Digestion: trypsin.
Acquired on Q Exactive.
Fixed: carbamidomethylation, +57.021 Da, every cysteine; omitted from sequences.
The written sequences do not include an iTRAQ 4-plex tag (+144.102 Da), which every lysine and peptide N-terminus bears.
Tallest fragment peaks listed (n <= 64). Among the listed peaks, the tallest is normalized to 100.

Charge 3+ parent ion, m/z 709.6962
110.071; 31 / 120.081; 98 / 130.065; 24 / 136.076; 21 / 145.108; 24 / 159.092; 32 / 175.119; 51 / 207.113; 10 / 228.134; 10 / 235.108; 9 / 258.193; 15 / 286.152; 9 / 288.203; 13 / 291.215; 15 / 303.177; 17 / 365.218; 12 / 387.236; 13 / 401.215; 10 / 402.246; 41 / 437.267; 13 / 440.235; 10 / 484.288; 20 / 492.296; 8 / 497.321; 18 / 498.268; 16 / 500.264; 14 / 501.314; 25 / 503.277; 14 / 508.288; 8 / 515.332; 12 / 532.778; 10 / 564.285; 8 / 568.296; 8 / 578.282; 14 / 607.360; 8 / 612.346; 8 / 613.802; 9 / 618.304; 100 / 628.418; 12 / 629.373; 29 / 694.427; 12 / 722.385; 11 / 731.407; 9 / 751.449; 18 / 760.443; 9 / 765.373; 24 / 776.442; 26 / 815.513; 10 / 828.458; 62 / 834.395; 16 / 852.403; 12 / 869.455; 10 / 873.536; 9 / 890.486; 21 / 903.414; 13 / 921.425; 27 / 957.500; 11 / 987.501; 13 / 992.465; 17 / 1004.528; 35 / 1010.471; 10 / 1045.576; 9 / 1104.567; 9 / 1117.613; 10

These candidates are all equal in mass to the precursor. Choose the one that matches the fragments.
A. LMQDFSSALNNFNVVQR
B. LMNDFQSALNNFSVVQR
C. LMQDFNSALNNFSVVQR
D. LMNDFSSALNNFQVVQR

The answer is D. Matched b and y ion counts: 5 for A, 8 for B, 5 for C and 15 for D.

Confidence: high
Peak annotations: 120.08 -> imm F, 145.11 -> intact tag, 175.12 -> y1, 207.11 -> int FS-CO, 228.13 -> int LN, 235.11 -> int FS, 258.19 -> b1, 286.15 -> y2-NH3, 303.18 -> y2, 402.25 -> y3, 484.29 -> y4-NH3, 501.31 -> y4, 503.28 -> b3, 612.35 -> y5-NH3, 618.30 -> b4, 629.37 -> y5, 765.37 -> b5, 776.44 -> y6, 834.40 -> b6-H2O, 852.40 -> b6, 890.49 -> y7, 921.43 -> b7-H2O, 987.50 -> y8-NH3, 992.47 -> b8-H2O, 1004.53 -> y8, 1010.47 -> b8, 1117.61 -> y9